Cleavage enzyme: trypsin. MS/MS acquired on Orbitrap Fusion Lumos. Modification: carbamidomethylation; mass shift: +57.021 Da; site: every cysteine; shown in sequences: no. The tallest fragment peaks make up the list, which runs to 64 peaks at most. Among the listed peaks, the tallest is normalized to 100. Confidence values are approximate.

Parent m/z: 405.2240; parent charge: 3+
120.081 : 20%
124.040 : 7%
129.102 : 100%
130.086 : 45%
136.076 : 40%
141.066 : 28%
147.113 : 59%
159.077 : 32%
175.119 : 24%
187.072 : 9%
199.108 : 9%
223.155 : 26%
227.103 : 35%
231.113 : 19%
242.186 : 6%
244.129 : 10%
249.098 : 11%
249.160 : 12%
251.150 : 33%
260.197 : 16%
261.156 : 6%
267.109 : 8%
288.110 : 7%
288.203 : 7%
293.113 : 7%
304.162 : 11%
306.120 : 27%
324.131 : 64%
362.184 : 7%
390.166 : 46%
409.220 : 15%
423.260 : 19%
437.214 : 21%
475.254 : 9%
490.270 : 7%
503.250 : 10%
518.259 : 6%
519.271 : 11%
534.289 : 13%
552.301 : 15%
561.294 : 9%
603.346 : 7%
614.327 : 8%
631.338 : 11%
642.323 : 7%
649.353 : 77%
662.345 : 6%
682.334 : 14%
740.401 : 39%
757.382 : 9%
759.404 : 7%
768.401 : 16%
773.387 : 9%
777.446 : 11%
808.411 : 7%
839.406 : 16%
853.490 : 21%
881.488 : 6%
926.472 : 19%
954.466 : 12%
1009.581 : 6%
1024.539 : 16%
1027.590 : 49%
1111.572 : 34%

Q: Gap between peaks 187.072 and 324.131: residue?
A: Measured gap 137.059 versus residue mass 137.059: a match to histidine (H).

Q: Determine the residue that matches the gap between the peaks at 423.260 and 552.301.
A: The gap comes to 129.041. The residue that fits is glutamate (E), residue mass 129.043.

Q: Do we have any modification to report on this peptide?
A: No, none to report.

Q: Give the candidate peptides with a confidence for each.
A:
  GEHLKPEYLK: 99%

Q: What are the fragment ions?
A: 129.102 (y1-H2O), 130.086 (y1-NH3), 136.076 (Imm-Y), 147.113 (y1), 159.077 (a2), 187.072 (b2), 199.108 (int PE-CO), 223.155 (int HL-CO), 227.103 (int PE), 242.186 (y2-H2O), 249.098 (int EH-H2O), 251.150 (int HL), 260.197 (y2), 267.109 (int EH), 293.113 (int EY), 306.120 (b3-H2O), 324.131 (b3), 390.166 (int PEY), 409.220 (a4), 423.260 (y3), 437.214 (b4), 503.250 (int PEYL), 518.259 (int KPEY), 534.289 (y4-H2O), 552.301 (y4), 631.338 (y5-H2O), 649.353 (y5), 773.387 (b7-H2O), 777.446 (y6), 926.472 (a8), 954.466 (b8), 1009.581 (y8-H2O), 1027.590 (y8)

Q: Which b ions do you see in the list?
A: b2, b3, b4 and b8.

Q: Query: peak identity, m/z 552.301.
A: Ion: y4. m/z: 552.301. Corresponds to the last 4 residues (EYLK), charge 1+.

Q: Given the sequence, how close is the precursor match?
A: -0.1 ppm, based on a calculated m/z of 405.2240.